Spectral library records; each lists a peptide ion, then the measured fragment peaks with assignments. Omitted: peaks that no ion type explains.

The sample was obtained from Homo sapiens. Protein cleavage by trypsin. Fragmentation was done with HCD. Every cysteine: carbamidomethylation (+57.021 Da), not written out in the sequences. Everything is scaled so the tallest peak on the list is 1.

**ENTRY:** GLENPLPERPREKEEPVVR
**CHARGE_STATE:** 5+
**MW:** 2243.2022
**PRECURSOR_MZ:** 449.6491
peak_mz	Intensity	assignment
143.118	0.73	a2
171.113	0.15	b2
175.119	0.07	y1
235.658	0.10	y4²⁺
274.187	0.09	y2
373.254	0.04	y3
470.309	0.23	y4
540.967	0.55	y13³⁺
578.662	0.08	y14³⁺
611.012	1.00	y15³⁺
649.027	0.09	y16³⁺
//
Estimated probability: 99%

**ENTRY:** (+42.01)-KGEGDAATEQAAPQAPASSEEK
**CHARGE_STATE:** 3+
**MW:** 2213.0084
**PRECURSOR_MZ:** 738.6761
peak_mz	Intensity	assignment
101.072	0.44	immonium Q
102.055	0.33	immonium E
129.102	0.38	y1-H2O
147.113	0.26	y1
159.077	0.07	int(AS)
171.113	0.15	b1
172.108	0.10	int(QA-CO)
189.087	0.10	int(SE-CO)
198.124	0.09	int(PQ-CO)
200.103	0.07	int(QA)
217.082	0.16	int(SE)
226.119	0.86	int(PQ)
231.098	0.09	int(TE)
240.098	0.28	int(EQ-H2O)
258.109	0.10	int(EQ)
297.156	0.45	int(APQ)
377.670	0.17	b8-H2O²⁺
442.194	0.27	b9-H2O²⁺
492.231	0.08	y4
506.219	0.10	b10-H2O²⁺
513.740	0.08	y10-NH3²⁺
522.255	0.63	y10²⁺
529.226	0.07	b5
550.745	0.08	b11²⁺
551.250	0.09	b11²⁺+i
579.262	0.19	y5
582.254	0.16	b6-H2O
601.248	0.07	int(PASSEE)
650.295	0.09	y6
671.298	0.29	b7
747.354	0.87	y7
754.341	0.33	b8-H2O
755.332	0.07	b8-NH3
772.341	0.25	b8
818.393	0.50	y8
901.394	0.18	b9
1029.443	0.10	b10
1043.500	1.00	y10
1171.510	0.08	b12
//
Estimated probability: 99%

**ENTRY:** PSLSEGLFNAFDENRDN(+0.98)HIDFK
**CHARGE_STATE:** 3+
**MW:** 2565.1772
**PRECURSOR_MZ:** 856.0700
peak_mz	Intensity	assignment
120.081	0.15	immonium F
129.102	0.16	y1-H2O
147.112	0.17	y1
157.097	0.47	a2
167.081	0.48	b2-H2O
173.128	0.06	int(SL-CO)
185.092	0.79	b2
201.122	0.08	int(SL)
217.080	0.07	int(SE)
280.165	0.50	b3-H2O
294.180	0.77	y2
298.176	0.30	b3
367.196	0.19	b4-H2O
385.207	0.24	b4
409.208	0.32	y3
486.254	0.07	a5
514.243	0.11	b5
522.290	0.08	y4
659.350	0.70	y5
774.377	0.17	y6
811.353	0.06	y13²⁺
850.399	0.30	prec-NH3³⁺
868.385	0.23	y14²⁺
941.918	0.51	y15²⁺
954.420	0.16	b17²⁺
998.468	0.16	y16²⁺
1022.940	0.06	b18²⁺
1026.972	0.95	y17²⁺
1082.489	0.20	y18-H2O²⁺
1082.976	0.13	y18-NH3²⁺
1091.499	0.48	y18²⁺
1126.011	0.20	y19-H2O²⁺
1135.012	1.00	y19²⁺
1183.036	0.15	y20-NH3²⁺
1191.556	0.45	y20²⁺
1226.077	0.15	y21-H2O²⁺
1235.072	0.59	y21²⁺
//
Estimated probability: 85%

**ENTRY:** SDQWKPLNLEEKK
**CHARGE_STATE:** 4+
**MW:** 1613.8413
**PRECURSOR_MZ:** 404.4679
peak_mz	Intensity	assignment
101.071	0.11	immonium Q
102.055	0.04	immonium E
129.102	1.00	y1-H2O
129.594	0.03	y2-NH3²⁺
130.086	0.16	y1-NH3
147.113	0.16	y1
159.092	0.19	immonium W
175.071	0.09	a2
193.624	0.03	y3-H2O²⁺
203.066	0.04	b2
258.144	0.04	y4-H2O²⁺
275.208	0.12	y2
313.111	0.02	b3-H2O
325.187	0.08	int(PLN)
331.124	0.02	b3
386.241	0.09	y3-H2O
515.283	0.04	y4-H2O
533.296	0.07	y4
646.381	0.05	y5
760.420	0.09	y6
970.556	0.05	y8
//
Estimated probability: 99%

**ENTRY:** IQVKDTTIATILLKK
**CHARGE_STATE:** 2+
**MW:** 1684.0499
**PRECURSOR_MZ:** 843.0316
peak_mz	Intensity	assignment
101.071	0.08	immonium Q
129.102	0.90	y1-H2O
130.086	0.07	y1-NH3
147.113	0.16	y1
157.133	0.05	int(IA-CO)
185.128	0.04	int(IA)
200.139	0.04	int(QV-CO)
214.154	0.04	a2
215.139	0.04	int(TI)
225.123	0.13	b2-NH3
228.136	0.04	int(QV)
228.170	0.19	int(VK)
242.149	1.00	b2
242.185	0.13	int(LK)
257.196	0.05	y2-H2O
275.208	0.22	y2
341.218	0.20	b3
343.198	0.04	int(VKD)
388.291	0.13	y3
485.783	0.03	b9²⁺
501.376	0.12	y4
527.300	0.17	b10-H2O²⁺
536.305	0.08	b10²⁺
583.842	0.15	b11-H2O²⁺
584.341	0.17	b5
614.460	0.04	y5
672.926	0.18	y12²⁺
685.391	0.04	b6
715.507	0.06	y6
722.460	0.24	y13²⁺
777.482	0.07	y14-H2O²⁺
777.979	0.12	y14-NH3²⁺
834.027	0.08	prec-H2O²⁺
1000.677	0.09	y9
1053.596	0.07	b10-H2O
1071.612	0.08	b10
1101.725	0.16	y10
1184.697	0.05	b11
1198.741	0.05	y11-H2O
1216.749	0.38	y11
1279.766	0.03	b12-H2O
1344.848	0.25	y12
1443.913	0.21	y13
//
Estimated probability: 99%